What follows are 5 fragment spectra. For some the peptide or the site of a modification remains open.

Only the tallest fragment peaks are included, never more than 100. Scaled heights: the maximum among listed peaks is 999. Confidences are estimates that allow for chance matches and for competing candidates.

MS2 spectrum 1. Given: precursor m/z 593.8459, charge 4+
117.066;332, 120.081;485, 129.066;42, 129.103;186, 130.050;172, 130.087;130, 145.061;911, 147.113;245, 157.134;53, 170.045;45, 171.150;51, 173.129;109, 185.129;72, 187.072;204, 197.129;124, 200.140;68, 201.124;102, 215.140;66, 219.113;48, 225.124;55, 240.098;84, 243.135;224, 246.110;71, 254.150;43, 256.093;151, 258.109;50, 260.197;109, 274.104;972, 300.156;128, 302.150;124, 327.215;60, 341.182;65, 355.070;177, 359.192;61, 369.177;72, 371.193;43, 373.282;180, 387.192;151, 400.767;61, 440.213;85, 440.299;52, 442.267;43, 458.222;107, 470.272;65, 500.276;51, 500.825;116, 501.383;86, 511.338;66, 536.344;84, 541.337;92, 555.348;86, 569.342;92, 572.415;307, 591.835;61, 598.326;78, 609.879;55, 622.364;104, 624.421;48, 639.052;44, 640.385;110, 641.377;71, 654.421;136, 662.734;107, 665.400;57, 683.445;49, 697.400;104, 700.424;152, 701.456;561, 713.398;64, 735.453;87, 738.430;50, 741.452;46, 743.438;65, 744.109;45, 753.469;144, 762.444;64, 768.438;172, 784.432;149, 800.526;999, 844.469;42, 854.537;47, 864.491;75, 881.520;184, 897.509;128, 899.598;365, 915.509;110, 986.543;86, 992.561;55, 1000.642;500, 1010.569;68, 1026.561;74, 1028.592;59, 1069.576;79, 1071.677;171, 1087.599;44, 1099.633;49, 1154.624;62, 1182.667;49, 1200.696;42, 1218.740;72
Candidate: SGELAVRALEQFATVVEAKLIK, 0.99
Modified residues: none
Order not fixed by the main ion series: V6-R7
Peak assignments: 800.526 is y7, 274.104 is b3, 145.061 is b2, 701.456 is y6, 1000.642 is y9, 120.081 is immonium F, 899.598 is y8, 117.066 is a2, 572.415 is y5, 147.113 is y1, 243.135 is int. EL, 187.072 is int. GE, 129.103 is y1-H2O, 373.282 is y3, 1071.677 is y10, 700.424 is y19+++, 256.093 is b3-H2O, 387.192 is b4, 784.432 is b8, 130.087 is y1-NH3, 897.509 is b9, 300.156 is int. GEL, 500.825 is y9++, 260.197 is y2, 173.129 is int. TV-CO, 458.222 is b5, 662.734 is y18+++, 201.124 is int. TV, 501.383 is y4, 440.213 is b5-H2O, 240.098 is int. EQ-H2O, 536.344 is y10++, 1026.561 is b10, 369.177 is b4-H2O, 1218.740 is y11, 185.129 is int. LA, 246.110 is a3, 200.140 is int. AK, 215.140 is int. EL-CO, 470.272 is int. RALE, 743.438 is y20+++, 762.444 is y21+++, 713.398 is b7, 1154.624 is b11, 359.192 is a4, 400.767 is y7++, 327.215 is int. AVR, 665.400 is y12-NH3++, 609.879 is y11++, 225.124 is int. EL-H2O, 157.134 is int. LA-CO, 440.299 is int. LAVR, 738.430 is y13++, 258.109 is int. EQ, 683.445 is y6-H2O, 219.113 is int. FA, 639.052 is y17+++, 442.267 is int. EAKL, 371.193 is int. LEQ

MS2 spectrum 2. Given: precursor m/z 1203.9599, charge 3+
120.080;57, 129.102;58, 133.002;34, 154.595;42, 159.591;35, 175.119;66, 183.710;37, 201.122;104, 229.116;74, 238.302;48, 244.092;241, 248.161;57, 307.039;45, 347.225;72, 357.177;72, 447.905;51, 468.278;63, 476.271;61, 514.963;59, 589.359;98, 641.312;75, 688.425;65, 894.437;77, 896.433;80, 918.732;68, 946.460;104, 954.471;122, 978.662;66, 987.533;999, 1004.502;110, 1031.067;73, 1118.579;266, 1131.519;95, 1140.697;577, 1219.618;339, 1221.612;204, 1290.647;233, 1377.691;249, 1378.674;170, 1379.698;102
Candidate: DQIYDIFQKLNSNTQVVLLSATMPSDVLEVTK, 0.90
Modified residues: none
Order not fixed by the main ion series: D1-Q2, Y4-N11, S12-V16, V17-L19, P24-D26, T31-K32
Peak assignments: 987.533 is y9, 1219.618 is y11, 1118.579 is y10, 1377.691 is y13, 244.092 is b2, 1290.647 is y12, 1378.674 is b11, 954.471 is b16++, 201.122 is int. LS, 589.359 is y5, 896.433 is b15-NH3++, 641.312 is int. PSDVLE, 229.116 is int. DI, 357.177 is b3, 347.225 is y3, 688.425 is y6, 476.271 is y4, 129.102 is y1-H2O, 120.080 is immonium F, 248.161 is y2

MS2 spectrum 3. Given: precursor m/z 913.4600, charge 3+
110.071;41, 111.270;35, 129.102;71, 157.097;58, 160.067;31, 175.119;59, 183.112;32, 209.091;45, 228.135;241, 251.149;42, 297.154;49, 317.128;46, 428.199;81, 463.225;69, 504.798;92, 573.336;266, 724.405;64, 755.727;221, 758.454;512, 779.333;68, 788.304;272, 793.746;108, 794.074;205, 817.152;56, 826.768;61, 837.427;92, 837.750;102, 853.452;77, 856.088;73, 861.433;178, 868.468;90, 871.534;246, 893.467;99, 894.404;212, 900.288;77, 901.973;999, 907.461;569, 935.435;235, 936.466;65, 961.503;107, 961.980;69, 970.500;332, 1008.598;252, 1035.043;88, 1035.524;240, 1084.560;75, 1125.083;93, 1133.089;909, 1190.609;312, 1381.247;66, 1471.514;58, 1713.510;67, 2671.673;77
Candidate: GVAMN[Deamidated]PVEHPFGGGNHQHIGKPSTIR, 0.75; GVAMNPVEHPFGGGNHQHIGKPSTIR as its M+1 isotope, 0.20
Deamidation and a 13C precursor both add about 1 Da.
Peak assignments for the leading candidate: 901.973 is y17++, 1133.089 is y21++, 907.461 is parent-H2O+++, 758.454 is y7, 970.500 is y18++, 1190.609 is y22++, 573.336 is y5, 1008.598 is y9, 871.534 is y8, 228.135 is b3, 861.433 is y24+++, 961.503 is y18-H2O++, 837.750 is y23+++, 893.467 is y17-NH3++, 504.798 is y9++, 1035.043 is y19++, 853.452 is y16++, 1084.560 is y20++, 129.102 is a2, 961.980 is y18-NH3++, 175.119 is y1, 157.097 is b2, 251.149 is int. HI, 110.071 is immonium H

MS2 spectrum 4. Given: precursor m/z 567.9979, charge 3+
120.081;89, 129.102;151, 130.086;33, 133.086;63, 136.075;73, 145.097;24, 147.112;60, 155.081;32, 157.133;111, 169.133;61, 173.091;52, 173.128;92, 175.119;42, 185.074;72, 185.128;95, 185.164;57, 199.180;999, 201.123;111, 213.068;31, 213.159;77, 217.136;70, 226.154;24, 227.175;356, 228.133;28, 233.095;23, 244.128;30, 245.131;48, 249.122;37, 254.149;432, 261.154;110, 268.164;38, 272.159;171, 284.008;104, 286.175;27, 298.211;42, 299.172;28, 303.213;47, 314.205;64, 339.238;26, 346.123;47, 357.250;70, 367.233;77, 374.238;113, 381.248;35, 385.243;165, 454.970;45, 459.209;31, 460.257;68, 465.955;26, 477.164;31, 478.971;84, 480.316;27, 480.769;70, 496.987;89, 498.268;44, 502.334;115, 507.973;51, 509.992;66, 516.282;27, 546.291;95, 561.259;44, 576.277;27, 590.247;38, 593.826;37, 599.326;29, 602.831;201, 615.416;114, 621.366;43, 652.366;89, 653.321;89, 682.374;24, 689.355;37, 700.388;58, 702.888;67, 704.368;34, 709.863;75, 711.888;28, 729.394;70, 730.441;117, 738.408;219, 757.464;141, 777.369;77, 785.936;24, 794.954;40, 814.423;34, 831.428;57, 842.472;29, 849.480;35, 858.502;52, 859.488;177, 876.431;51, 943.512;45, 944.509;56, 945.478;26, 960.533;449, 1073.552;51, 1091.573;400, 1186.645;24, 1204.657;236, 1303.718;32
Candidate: IIATVLMTEDIKLNK, 0.99
Modified residues: none
Order not fixed by the main ion series: none
Peak assignments: 199.180 is a2, 960.533 is y8, 254.149 is int. ATV-H2O, 1091.573 is y9, 227.175 is b2, 1204.657 is y10, 738.408 is y13++, 602.831 is y10++, 859.488 is y7, 272.159 is int. ATV, 385.243 is int. IATV, 129.102 is y1-H2O, 730.441 is y6, 502.334 is y4, 615.416 is y5, 374.238 is y3, 157.133 is int. IA-CO, 201.123 is int. TV, 261.154 is y2, 185.128 is int. IA, 546.291 is y9++, 173.128 is int. TV-CO, 652.366 is y11++, 213.159 is int. VL, 480.769 is y8++, 217.136 is int. LM-CO, 702.888 is y12++, 314.205 is int. TVL, 147.112 is y1, 185.164 is int. VL-CO, 173.091 is int. AT, 1073.552 is y9-H2O, 245.131 is int. LM, 346.123 is int. TED, 943.512 is y8-NH3, 298.211 is b3, 794.954 is y14++, 268.164 is int. IAT-H2O, 593.826 is y10-H2O++, 381.248 is b4-H2O, 130.086 is y1-NH3, 1303.718 is y11, 155.081 is int. AT-H2O, 477.164 is int. MTED, 459.209 is int. TEDI, 244.128 is y2-NH3, 228.133 is int. LN, 480.316 is b5-H2O, 286.175 is int. IAT, 145.097 is int. AT-CO, 1186.645 is y10-H2O, 233.095 is int. MT

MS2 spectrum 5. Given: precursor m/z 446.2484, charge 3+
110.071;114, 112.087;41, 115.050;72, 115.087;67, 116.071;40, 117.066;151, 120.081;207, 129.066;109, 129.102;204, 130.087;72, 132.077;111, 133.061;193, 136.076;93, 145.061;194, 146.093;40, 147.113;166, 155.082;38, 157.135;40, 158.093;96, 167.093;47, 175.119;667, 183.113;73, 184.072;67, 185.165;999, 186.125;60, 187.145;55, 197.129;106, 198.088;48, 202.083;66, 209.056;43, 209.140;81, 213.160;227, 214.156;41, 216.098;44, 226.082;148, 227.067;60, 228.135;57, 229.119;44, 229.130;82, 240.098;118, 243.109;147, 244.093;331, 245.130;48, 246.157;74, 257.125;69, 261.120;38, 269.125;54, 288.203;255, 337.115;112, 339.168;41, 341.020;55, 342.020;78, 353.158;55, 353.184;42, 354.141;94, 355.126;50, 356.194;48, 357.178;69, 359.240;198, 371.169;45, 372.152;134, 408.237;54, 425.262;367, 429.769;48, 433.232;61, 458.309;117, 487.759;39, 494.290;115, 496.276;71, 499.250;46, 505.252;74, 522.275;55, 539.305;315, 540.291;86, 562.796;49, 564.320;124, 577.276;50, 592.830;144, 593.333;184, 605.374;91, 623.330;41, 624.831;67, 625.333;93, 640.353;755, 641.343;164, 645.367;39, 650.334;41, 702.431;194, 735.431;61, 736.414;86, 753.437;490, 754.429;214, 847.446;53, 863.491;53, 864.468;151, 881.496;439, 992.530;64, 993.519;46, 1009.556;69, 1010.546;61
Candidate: VLN[Deamidated]QQLTNHIR, 0.85; VLNQ[Deamidated]QLTNHIR, 0.10
The doubt is over which residue is modified.
Modified residues: deamidation on N3
Order not fixed by the main ion series: V1-L2
Peak assignments for the leading candidate: 185.165 is a2, 640.353 is y5, 175.119 is y1, 753.437 is y6, 881.496 is y7, 425.262 is y3, 244.093 is int. N[Deamidated]Q, 539.305 is y4, 288.203 is y2, 213.160 is b2, 864.468 is y7-NH3, 372.152 is int. N[Deamidated]QQ, 110.071 is immonium H, 158.093 is y1-NH3, 736.414 is y6-NH3, 229.130 is int. QQ-CO, 496.276 is y8-H2O++, 257.125 is int. QQ, 357.178 is int. LN[Deamidated]Q, 1009.556 is y8, 992.530 is y8-NH3, 735.431 is y6-H2O, 353.158 is int. TNH, 522.275 is y4-NH3, 408.237 is y3-NH3, 863.491 is y7-H2O, 562.796 is y9++, 198.088 is int. TN-H2O, 216.098 is int. TN, 229.119 is int. LN[Deamidated], 112.087 is immonium R-NH3, 623.330 is y5-NH3

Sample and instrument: The sample comes from Homo sapiens. Proteins were subjected to digestion with trypsin. Precursors were fragmented using HCD.